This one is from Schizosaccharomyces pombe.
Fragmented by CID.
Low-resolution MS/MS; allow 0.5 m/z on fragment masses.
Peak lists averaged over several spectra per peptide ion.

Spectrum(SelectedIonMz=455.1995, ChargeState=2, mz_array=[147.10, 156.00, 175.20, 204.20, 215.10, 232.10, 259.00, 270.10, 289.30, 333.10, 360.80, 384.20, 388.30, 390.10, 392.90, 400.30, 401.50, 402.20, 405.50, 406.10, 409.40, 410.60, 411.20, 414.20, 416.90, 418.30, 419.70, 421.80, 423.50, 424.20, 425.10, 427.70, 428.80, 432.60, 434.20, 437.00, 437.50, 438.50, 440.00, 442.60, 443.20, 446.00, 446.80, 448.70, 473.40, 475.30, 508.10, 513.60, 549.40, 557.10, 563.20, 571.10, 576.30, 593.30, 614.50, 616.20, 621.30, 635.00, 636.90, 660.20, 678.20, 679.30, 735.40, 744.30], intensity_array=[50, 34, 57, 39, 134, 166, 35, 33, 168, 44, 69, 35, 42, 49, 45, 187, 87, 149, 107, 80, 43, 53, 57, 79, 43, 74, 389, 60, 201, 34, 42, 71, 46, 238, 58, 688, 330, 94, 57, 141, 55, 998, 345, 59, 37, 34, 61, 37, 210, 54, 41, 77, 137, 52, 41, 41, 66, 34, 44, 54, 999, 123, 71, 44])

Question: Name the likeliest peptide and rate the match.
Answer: AC(+57.02)EM(+15.99)INR [99%]

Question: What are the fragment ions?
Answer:
  175.20 y1
  204.20 a2
  232.10 b2
  289.30 y2
  333.10 a3
  402.20 y3
  419.70 y6++
  446.00 parent-H2O++
  508.10 b4
  549.40 y4
  621.30 b5
  678.20 y5
  679.30 y5 isotope
  735.40 b6

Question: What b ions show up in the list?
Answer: b2, b4, b5 and b6.

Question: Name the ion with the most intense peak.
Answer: At m/z 678.20 the ion is y5, which denotes the last 5 residues (EMINR), charge 1+.